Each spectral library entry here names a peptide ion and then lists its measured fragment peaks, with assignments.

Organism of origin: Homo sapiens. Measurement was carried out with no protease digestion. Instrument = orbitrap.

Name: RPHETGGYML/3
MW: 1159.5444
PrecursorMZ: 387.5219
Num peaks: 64
84.0452 2 immonium E-H2O
84.0816 21
86.0972 52 immonium L/I
102.0555 2 immonium E
104.0535 51 immonium M
106.0491 1
110.0718 2 immonium H
118.0867 5
120.0813 2
129.1027 8
130.0863 2
132.1022 33 y(1)
133.0322 4
136.0760 60 immonium Y
147.1128 1
150.0587 10
156.0770 5
157.0974 2
157.1339 2
183.1495 2
185.1652 4
193.0975 1
208.8604 2
209.3704 1
211.1441 1
231.1700 2
235.1447 2
254.1617 8 b(2)
265.1186 2
267.1092 2 int HE
339.6705 5 b(6)++
354.1830 3
355.2303 1
373.2092 1 b(3)-H2O
391.2201 1 b(3)
394.2082 1
402.7219 3
416.1597 2
417.2620 4
446.2836 1
483.2818 1
520.2635 2 b(4)
520.2794 1
523.7855 1
529.2438 2
657.3379 2
676.3428 1
678.3309 2 b(6)
707.3595 4 a(7)
717.3411 4 b(7)-H2O
735.3547 100 b(7)
786.3808 2
805.3840 2
854.5262 1
870.4230 61 a(8)
889.5250 3
898.4180 32 b(8)
909.5707 5
917.5183 3
918.4699 2
949.4444 5
982.6223 3
1048.5143 1
1161.6821 7
Certainty: 99%